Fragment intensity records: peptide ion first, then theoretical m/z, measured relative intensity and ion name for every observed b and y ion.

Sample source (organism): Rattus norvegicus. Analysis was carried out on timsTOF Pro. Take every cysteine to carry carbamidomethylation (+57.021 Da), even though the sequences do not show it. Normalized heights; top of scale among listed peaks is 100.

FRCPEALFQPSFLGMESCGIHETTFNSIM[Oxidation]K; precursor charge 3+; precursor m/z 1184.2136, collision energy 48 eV
407.2323 56 y3+
608.3073 61 y5+
612.2899 63 y10++
690.3028 35 b5+
697.3427 100 y12++
740.8557 62 b12++
755.3756 63 y6+
761.3399 54 b6+
820.8740 64 y14++
825.9085 84 b14++
1021.4924 50 b8+
1086.5135 55 y9+
1107.9921 57 b19++
1149.5510 40 b9+
1164.5342 51 b20++
1201.5449 51 y21++
1297.5848 72 b22++
1333.6357 56 b11+

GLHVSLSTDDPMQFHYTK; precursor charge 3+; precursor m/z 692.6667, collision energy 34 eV
308.1717 66 b3+
407.2401 47 b4+
411.2238 100 y3+
494.2722 65 b5+
513.2485 49 b10++
526.2551 84 y8++
548.2827 47 y4+
561.7749 88 b11++
583.7686 61 y9++
607.3562 47 b6+
627.2952 78 b12++
641.2820 48 y10++
694.3882 29 b7+
695.3511 47 y5+
735.3219 62 y12++
791.8640 62 y13++
823.4097 44 y6+
833.3881 30 b15++
835.3799 54 y14++
910.4629 38 b9+
953.4436 60 y16++
954.4502 54 y7+
965.4436 17 b17++
1025.4899 75 b10+
1051.5029 29 y8+
1166.5299 33 y9+
1469.6366 33 y12+

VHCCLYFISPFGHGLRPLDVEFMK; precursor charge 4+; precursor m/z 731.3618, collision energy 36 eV
237.1346 19 b2+
397.1653 28 b3+
417.1753 36 b6++
425.2217 32 y3+
557.1959 25 b4+
590.7675 47 b9++
652.8552 34 y11++
653.3327 17 y5+
670.2800 22 b5+
749.8954 28 y13++
768.3597 21 y6+
833.3433 51 b6+
871.9560 76 y15++
915.4720 100 y16++
972.0140 26 y17++
978.4965 23 y8+
980.4117 36 b7+
1045.5482 30 y18++
1093.4957 23 b8+
1134.5975 15 y9+